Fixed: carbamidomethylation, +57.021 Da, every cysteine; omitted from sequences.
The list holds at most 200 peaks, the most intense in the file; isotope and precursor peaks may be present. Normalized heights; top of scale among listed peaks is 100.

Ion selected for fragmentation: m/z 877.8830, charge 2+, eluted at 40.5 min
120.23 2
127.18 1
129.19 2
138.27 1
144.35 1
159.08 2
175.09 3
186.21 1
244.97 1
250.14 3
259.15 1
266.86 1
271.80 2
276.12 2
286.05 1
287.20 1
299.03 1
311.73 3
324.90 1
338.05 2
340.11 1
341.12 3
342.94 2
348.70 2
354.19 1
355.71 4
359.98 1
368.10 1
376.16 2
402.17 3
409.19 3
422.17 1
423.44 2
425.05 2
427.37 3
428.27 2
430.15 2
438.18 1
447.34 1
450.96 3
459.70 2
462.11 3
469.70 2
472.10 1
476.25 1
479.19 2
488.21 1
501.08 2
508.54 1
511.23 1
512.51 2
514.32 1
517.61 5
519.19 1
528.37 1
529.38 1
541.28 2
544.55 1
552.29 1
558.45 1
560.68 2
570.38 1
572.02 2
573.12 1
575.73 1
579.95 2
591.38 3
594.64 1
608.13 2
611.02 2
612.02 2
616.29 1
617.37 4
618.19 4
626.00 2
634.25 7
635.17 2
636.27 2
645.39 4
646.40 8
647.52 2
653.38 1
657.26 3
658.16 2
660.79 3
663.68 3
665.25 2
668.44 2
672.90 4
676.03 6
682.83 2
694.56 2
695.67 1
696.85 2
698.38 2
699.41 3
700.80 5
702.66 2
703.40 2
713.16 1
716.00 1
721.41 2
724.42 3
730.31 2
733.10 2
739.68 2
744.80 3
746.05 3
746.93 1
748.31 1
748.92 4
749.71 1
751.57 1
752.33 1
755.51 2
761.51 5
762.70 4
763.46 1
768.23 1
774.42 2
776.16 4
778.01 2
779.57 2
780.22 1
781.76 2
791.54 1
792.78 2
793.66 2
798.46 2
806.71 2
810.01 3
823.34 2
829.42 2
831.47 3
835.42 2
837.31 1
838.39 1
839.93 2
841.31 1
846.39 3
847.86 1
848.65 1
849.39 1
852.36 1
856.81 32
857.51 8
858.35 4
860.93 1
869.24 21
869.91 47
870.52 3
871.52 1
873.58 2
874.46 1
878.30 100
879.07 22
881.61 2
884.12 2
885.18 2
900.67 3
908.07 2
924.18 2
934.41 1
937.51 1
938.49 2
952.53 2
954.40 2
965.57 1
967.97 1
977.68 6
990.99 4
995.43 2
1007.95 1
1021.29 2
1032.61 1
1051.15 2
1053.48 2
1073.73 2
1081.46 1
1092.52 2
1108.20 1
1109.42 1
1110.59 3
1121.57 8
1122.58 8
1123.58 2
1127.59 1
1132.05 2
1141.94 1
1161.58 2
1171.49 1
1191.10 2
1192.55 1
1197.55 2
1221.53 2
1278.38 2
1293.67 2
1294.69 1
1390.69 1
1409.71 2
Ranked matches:
* (+43.01)-FRDGDGTSDDEQITR (probable, 85%)
* anything else (outside chance, 15%)
Modifications: carbamylation on the N-terminus | Formula: C69H107N23O31 | Error: +0.6 ppm | Intensity explained: 12% | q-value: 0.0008 | Protein: Alpha-1,4-glucan:maltose-1-phosphate maltosyltransferase (glgE, A0A1S1P9N9) | Species: Methylorubrum extorquens | Residues the ladder does not order: F1-D3, G6-D9, Q12-I13
Labelled peaks: 120.23: imm F, 175.09: y1, 276.12: y2, 517.61: y4, 519.19: b4, 616.29: b5-H2O, 617.37: b5-NH3, 634.25: b5, 635.17: b5 13C, 646.40: y5, 761.51: y6, 869.24: precursor-H2O^2+, 1109.42: b10, 1121.57: y10, 1293.67: y12, 1294.69: y12 13C

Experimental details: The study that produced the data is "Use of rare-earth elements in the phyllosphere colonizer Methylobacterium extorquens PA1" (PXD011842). Origin (species): Methylorubrum extorquens PA1. Recorded for this sample: strain: PA1; material: bacterial cells; setting: in planta (Arabidopsis thaliana phyllosphere). The digest was prepared with trypsin. Fragmentation by HCD; spectra measured on Orbitrap Fusion. Low-resolution MS/MS; allow 0.5 m/z on fragment masses.